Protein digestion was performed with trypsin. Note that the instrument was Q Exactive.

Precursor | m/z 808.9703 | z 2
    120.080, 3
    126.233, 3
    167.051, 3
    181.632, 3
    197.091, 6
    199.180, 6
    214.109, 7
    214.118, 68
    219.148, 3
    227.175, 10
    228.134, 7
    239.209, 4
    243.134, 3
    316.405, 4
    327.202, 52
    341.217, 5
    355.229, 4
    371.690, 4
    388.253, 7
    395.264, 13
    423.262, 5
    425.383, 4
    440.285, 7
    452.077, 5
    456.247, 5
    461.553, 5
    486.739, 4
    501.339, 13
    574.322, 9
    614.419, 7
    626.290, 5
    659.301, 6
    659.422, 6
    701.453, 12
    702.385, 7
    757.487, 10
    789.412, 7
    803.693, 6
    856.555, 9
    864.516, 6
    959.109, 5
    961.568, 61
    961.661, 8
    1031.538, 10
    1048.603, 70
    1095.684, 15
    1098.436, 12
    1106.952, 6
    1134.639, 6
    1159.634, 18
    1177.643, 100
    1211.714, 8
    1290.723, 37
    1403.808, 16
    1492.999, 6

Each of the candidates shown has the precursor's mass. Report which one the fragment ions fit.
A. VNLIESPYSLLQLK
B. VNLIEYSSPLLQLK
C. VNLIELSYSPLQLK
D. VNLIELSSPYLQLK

VNLIESPYSLLQLK, choice A.

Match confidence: secure, 99%
Annotation:
388.253  y3 +QLK
501.339  y4 +L
614.419  y5 +L
701.453  y6 +S
864.516  y7 +Y
961.568  y8 +P
1048.603  y9 +S
1177.643  y10 +E
1290.723  y11 +I
1403.808  y12 +L
214.118  b2 +VN
327.202  b3 +L
440.285  b4 +I
1159.634  y10-H2O
197.091  b2-NH3
423.262  b4-NH3
199.180  LI-CO internal
227.175  LI internal
228.134  NL internal
243.134  IE internal
341.217  NLI internal
574.322  PYSLL internal